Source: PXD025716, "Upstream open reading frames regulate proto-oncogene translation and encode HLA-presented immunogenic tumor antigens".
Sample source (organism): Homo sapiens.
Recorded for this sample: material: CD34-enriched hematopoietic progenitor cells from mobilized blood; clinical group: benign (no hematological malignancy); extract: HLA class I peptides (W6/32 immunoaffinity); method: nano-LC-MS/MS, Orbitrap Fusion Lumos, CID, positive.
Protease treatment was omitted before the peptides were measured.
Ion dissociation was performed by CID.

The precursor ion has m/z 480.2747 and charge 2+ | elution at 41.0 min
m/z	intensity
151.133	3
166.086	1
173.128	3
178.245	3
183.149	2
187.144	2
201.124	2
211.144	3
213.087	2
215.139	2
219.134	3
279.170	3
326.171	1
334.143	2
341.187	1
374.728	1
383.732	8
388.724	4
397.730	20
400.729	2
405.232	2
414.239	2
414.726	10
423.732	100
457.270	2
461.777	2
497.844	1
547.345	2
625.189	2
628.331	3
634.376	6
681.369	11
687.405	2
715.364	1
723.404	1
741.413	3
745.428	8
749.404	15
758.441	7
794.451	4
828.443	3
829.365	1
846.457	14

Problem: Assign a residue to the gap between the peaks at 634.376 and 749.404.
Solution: They sit 115.028 apart, and that matches aspartate (D) (residue mass 115.027).

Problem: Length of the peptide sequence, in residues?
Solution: Its length is 9 residues.

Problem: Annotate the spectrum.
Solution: 219.134 y2; 547.345 y5; 634.376 y6; 749.404 y7; 846.457 y8; 423.732 y8(2+); 211.144 b2; 326.171 b3; 628.331 b6; 741.413 b7; 828.443 b8; 414.726 b8(2+); 201.124 y2-H2O; 723.404 b7-H2O; 183.149 a2; 213.087 int(PD)

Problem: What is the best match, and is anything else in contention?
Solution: IPDSSKISL [0.98]

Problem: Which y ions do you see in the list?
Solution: y2, y5, y6, y7 and y8.

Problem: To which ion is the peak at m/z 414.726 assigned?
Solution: The ion at m/z 414.726 is b8(2+), corresponding to the first 8 residues (IPDSSKIS), charge 2+.

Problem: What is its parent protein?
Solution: Histone-lysine N-methyltransferase SETD2 (SETD2, Q9BYW2), residues 292 to 300.

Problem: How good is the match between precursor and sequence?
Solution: With a calculated m/z of 480.2740, the error comes to +1.4 ppm.